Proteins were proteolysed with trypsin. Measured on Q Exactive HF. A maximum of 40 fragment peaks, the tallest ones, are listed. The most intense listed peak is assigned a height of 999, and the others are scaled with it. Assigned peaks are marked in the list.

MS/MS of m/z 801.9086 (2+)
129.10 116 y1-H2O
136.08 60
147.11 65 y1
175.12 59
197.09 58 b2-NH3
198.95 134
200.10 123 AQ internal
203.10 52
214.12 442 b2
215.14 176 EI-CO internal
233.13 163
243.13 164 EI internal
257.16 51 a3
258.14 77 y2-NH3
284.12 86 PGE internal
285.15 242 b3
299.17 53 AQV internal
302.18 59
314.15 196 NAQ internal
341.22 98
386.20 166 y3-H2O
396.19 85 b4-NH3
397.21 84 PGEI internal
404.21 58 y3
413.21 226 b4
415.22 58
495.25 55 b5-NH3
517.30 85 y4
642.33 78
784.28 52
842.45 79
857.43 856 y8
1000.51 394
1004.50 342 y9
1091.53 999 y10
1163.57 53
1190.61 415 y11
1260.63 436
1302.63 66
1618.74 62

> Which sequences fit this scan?
VNAQVSFGPGEIEQK
Confidence: 0.99
Runners-up: none in contention

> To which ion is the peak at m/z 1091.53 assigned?
The ion at m/z 1091.53 is y10, corresponding to the last 10 residues (SFGPGEIEQK), charge 1+.